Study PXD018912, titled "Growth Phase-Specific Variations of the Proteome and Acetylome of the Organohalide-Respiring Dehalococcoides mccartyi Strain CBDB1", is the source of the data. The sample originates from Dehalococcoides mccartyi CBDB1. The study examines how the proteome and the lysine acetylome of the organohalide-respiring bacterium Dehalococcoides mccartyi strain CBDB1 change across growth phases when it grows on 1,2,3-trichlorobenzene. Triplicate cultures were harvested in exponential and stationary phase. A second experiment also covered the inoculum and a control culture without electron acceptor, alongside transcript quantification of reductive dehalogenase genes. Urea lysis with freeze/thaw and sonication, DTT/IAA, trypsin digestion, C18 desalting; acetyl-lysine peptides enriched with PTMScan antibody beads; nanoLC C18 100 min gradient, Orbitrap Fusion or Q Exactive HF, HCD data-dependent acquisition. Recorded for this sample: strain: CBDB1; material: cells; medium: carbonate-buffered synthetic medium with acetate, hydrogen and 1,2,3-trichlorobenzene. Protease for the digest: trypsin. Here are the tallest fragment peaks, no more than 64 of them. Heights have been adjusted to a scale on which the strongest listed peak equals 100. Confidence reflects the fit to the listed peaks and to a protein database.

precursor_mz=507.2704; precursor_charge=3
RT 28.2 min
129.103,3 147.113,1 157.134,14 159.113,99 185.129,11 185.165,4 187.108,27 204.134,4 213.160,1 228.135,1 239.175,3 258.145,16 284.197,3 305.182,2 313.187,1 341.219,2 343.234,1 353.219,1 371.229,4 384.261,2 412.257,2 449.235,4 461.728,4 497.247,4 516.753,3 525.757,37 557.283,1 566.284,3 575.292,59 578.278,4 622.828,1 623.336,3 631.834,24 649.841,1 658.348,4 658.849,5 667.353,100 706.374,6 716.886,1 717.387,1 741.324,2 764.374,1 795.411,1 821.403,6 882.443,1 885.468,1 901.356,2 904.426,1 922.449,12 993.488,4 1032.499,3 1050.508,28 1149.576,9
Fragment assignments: 129.103 [y(1)-18] | 147.113 [y(1)] | 157.134 [internal-AL-28] | 159.113 [a(2)] | 185.129 [internal-AL] | 185.165 [internal-LV-28] | 187.108 [b(2)] | 204.134 [y(2)] | 213.160 [internal-LV] | 228.135 [internal-VGA] | 258.145 [b(3)] | 284.197 [internal-VAL] | 305.182 [y(3)] | 341.219 [internal-ALVG] | 343.234 [a(4)] | 353.219 [b(4)-18] | 371.229 [b(4)] | 449.235 [y(5)] | 461.728 [y(9)^2] | 497.247 [y(10)^2] | 516.753 [y(11)-18^2] | 525.757 [y(11)^2] | 566.284 [y(12)-18^2] | 575.292 [y(12)^2] | 578.278 [y(6)] | 622.828 [y(13)-18^2] | 631.834 [y(13)^2] | 658.348 [y(14)-18^2] | 658.849 [y(14)-18^2+i] | 667.353 [y(14)^2] | 706.374 [y(7)] | 716.886 [y(15)^2] | 717.387 [y(15)^2+i] | 821.403 [y(8)] | 922.449 [y(9)] | 993.488 [y(10)] | 1032.499 [y(11)-18] | 1050.508 [y(11)] | 1149.576 [y(12)]
Suggested sequence: SVALVGATDKEGSTGK
How sure: 0.99
Molecular formula: C63H110N18O25
Calculated mass: 1518.7890 Da
Precursor error: +0.3 ppm
Share of listed intensity explained: 96%
Bond coverage: 14 of 15
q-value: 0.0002
Observed mass: 1518.789 Da
Order not fixed by the main ion series: G12-S13